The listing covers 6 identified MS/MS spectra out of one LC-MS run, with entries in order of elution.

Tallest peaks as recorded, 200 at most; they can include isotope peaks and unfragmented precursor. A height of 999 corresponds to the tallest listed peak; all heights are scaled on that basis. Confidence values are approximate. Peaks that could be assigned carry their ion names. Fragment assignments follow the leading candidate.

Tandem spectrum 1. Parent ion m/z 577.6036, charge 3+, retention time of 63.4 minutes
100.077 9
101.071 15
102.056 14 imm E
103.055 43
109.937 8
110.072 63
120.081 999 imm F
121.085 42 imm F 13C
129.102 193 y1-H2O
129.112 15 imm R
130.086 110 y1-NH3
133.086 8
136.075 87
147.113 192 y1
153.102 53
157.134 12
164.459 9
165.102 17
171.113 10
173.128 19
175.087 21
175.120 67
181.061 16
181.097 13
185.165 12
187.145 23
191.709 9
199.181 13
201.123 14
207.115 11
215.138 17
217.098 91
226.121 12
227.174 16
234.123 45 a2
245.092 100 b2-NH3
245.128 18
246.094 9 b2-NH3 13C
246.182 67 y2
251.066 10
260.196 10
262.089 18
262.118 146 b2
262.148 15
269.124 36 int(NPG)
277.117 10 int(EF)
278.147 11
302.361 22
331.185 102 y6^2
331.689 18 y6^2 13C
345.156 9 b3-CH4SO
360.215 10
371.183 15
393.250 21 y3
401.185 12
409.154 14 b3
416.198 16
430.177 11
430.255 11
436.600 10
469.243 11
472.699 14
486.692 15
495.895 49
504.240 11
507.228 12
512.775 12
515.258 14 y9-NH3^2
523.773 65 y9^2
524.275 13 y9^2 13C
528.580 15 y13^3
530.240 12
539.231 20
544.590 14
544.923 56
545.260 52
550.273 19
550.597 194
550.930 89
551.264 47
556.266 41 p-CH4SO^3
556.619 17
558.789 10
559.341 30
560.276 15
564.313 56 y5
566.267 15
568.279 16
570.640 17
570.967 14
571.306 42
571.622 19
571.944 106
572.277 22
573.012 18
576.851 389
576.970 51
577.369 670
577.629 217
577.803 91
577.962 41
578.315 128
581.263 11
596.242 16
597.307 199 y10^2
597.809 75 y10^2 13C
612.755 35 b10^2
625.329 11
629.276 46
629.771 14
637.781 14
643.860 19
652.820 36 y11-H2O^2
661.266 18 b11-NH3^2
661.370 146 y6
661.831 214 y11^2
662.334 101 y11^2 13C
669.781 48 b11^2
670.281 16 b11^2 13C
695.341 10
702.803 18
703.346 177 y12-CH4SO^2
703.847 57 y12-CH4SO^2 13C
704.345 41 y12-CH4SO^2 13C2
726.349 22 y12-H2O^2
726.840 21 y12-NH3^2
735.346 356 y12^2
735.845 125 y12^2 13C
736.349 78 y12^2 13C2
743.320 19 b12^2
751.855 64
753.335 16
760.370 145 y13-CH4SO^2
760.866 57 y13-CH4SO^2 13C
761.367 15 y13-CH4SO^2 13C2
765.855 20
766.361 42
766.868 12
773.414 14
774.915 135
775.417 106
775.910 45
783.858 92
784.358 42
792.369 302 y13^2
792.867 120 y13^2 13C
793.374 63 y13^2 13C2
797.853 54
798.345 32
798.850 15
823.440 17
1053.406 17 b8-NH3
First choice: FNM[+15.9949]EFRDNPGNFVK
Confidence in the match: 99%
Formula: C77H111N21O23S | Error: +0.4 ppm | Source protein: TRAF family member-associated NF-kappa-B activator (TANK, Q92844) | Species: Homo sapiens

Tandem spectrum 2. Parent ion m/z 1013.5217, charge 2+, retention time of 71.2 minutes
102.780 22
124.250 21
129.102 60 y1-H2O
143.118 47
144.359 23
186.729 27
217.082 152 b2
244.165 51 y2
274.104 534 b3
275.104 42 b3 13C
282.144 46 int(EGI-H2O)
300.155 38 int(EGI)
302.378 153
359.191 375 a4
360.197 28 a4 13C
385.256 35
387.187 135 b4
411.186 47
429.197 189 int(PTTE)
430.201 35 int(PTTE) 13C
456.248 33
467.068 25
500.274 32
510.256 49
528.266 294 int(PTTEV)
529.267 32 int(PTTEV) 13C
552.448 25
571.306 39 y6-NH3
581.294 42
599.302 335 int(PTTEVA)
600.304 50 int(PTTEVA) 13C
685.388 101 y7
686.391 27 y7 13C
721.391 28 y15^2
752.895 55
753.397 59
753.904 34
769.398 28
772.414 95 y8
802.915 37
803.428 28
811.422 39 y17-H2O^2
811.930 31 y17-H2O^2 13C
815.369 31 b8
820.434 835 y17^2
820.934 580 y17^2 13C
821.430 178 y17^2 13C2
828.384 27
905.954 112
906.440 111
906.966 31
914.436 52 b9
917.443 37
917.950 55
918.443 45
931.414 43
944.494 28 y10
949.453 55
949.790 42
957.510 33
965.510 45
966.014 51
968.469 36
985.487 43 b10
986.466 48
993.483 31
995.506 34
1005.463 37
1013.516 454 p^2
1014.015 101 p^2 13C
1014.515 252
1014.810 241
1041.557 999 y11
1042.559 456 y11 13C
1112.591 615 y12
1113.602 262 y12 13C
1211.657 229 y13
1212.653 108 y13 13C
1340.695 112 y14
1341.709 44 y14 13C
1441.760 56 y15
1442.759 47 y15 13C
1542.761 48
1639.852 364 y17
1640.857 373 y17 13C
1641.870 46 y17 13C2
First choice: SEGIPTTEVAPTASPLSGSPK
Confidence in the match: 99%
Formula: C87H144N22O33 | Error: +1.1 ppm | Source protein: Mitogen-activated protein kinase kinase kinase 13 (MAP3K13, O43283) | Species: Homo sapiens

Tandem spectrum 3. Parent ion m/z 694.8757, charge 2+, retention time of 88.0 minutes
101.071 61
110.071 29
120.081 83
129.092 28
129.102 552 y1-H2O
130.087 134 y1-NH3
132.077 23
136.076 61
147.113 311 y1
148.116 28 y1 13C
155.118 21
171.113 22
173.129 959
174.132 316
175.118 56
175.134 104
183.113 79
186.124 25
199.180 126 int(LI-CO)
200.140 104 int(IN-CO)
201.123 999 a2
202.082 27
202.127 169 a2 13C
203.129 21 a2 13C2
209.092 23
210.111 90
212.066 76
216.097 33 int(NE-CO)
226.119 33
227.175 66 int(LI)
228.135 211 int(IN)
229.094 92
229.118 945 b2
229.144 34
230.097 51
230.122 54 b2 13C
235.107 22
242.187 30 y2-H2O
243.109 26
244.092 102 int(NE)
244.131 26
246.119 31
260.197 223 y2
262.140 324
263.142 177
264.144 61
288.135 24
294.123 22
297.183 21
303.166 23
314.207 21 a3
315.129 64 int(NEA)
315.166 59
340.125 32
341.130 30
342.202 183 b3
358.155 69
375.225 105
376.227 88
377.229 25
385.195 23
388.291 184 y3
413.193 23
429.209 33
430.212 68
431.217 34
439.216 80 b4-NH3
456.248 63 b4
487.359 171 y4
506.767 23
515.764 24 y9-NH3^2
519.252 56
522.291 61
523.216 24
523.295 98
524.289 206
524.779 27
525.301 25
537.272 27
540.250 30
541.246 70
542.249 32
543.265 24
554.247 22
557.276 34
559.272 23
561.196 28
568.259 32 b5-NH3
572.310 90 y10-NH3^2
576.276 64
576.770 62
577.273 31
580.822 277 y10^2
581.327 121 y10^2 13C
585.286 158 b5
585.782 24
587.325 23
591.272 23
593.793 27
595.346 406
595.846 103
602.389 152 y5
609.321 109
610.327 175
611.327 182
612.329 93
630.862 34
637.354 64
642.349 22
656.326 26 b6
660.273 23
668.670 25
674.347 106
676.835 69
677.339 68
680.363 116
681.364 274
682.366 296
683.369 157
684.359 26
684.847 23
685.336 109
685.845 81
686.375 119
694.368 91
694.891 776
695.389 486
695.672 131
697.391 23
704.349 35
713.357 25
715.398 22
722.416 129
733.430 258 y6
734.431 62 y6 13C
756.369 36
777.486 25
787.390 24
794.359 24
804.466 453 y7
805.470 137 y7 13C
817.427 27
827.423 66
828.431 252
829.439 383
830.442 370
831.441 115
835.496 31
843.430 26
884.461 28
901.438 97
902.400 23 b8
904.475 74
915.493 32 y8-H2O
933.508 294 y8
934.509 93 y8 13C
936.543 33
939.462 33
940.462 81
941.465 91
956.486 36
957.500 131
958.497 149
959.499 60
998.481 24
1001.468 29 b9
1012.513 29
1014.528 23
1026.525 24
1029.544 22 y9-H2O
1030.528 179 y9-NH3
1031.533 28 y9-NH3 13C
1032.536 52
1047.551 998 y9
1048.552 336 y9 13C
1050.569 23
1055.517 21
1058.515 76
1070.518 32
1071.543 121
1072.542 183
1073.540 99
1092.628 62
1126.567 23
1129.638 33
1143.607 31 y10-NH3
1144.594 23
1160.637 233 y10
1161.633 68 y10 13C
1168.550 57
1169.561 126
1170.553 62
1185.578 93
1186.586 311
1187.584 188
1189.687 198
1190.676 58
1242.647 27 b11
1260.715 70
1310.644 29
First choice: DLINEAMDVKLK
Confidence in the match: 99%
Formula: C60H105N15O20S | Error: -0.9 ppm | Source protein: Serine/threonine-protein kinase 4 (STK4, Q13043) | Species: Homo sapiens

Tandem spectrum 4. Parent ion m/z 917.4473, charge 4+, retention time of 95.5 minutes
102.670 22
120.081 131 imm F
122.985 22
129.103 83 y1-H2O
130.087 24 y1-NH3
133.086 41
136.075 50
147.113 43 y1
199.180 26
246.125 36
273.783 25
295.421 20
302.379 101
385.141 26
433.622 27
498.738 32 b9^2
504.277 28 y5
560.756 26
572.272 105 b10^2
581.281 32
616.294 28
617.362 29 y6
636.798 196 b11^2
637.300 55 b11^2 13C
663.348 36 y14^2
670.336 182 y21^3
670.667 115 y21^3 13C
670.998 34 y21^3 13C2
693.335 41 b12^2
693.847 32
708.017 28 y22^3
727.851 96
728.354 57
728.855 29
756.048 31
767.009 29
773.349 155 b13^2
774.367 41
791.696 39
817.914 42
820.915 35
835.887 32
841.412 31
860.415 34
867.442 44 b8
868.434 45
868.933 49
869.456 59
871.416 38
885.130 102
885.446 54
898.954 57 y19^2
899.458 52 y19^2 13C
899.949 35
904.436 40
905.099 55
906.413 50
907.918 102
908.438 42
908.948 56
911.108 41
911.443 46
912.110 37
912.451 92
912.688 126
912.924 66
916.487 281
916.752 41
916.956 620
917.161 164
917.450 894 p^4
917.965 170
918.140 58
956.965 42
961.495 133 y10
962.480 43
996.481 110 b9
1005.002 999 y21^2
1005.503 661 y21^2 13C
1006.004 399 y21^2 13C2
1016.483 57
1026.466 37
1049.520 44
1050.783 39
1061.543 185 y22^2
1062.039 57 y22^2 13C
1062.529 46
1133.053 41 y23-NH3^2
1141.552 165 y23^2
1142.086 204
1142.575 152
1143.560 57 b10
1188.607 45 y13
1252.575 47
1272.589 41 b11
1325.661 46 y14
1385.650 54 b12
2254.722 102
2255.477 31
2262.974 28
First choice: EAGQRPVEEFELC[+57.0215]LPDGDVSIHGAVGASELANTAK
Confidence in the match: 90%
Formula: C156H248N44O56S | Error: -0.8 ppm | Source protein: Citron Rho-interacting kinase (CIT, O14578) | Species: Homo sapiens

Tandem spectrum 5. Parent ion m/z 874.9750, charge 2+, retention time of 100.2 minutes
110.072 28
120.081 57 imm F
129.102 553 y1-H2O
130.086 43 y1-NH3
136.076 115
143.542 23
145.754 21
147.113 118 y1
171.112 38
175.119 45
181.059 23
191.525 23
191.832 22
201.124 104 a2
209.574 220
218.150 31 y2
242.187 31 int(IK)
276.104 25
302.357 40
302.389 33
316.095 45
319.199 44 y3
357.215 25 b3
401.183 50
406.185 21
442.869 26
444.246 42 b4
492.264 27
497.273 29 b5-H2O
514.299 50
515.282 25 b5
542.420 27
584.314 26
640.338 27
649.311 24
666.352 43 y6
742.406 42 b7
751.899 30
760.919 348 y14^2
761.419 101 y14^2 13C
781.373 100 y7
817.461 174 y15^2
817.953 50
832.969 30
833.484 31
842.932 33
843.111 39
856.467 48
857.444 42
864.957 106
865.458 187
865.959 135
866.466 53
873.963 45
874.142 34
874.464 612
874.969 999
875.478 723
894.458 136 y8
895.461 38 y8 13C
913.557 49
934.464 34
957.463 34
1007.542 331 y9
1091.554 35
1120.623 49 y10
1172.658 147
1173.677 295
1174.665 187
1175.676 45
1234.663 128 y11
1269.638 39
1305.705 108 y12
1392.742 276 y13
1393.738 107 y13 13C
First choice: DIKSANILLDEAFTAK
Confidence in the match: 99%
Formula: C78H129N19O26 | Error: -0.1 ppm | Source protein: Interleukin-1 receptor-associated kinase 4 (IRAK4, Q9NWZ3) | Species: Homo sapiens

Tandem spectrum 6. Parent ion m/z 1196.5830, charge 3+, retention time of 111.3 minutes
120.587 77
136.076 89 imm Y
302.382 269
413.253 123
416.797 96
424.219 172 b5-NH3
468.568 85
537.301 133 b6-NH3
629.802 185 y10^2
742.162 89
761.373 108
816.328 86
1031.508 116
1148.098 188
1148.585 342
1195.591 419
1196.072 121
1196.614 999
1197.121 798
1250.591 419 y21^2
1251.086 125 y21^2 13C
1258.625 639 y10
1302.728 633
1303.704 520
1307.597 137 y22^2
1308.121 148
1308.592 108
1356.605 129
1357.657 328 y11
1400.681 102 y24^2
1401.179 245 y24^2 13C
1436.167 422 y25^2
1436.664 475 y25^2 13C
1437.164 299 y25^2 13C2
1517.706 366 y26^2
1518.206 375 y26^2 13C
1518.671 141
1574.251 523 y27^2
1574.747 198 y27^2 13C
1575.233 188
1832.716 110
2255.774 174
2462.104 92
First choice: LGNGVLYASVNPEYFSAADVYVPDEWEVAREK
Confidence in the match: 90%
Formula: C164H239N39O52 | Error: +0.4 ppm | Source protein: Insulin-like growth factor 1 receptor (IGF1R, P08069) | Species: Homo sapiens

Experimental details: The sample was sourced from Homo sapiens. Sample details: material: cultured breast cancer cells. The protein sample was treated with trypsin for digestion. Fragmentation method: HCD.